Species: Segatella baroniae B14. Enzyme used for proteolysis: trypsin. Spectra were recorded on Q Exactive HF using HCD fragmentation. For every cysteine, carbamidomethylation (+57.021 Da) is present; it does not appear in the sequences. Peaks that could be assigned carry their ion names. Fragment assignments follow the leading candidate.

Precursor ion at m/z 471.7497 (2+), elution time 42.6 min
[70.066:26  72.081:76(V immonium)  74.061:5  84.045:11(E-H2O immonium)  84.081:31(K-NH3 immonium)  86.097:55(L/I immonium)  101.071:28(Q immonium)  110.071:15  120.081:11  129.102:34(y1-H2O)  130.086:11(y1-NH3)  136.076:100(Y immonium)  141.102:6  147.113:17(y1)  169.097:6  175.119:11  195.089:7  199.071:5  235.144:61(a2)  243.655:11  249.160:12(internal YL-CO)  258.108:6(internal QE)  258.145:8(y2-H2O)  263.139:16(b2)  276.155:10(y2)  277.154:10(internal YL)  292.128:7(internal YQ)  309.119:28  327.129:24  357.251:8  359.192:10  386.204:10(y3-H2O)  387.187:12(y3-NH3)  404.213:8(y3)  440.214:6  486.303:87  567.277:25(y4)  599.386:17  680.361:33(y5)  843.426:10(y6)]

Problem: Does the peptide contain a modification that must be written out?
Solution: None to report.

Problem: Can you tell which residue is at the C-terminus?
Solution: It is lysine (K).

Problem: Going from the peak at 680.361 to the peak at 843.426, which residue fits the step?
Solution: It works out to 163.065, which fits tyrosine (Y) (residue mass 163.063).

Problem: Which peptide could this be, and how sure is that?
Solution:
1. VYLYQEK: 99%

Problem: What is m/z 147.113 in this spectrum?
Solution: m/z 147.113: y1, the last residue (K), charge 1+.

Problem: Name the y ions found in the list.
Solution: y1, y2, y3, y4, y5 and y6.

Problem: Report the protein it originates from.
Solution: SusD/RagB family protein (PBR_0284, D8DV05), residues 238 to 244.

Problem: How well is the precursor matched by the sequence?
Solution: The theoretical value, m/z 471.7502, yields a relative error of -1.0 ppm.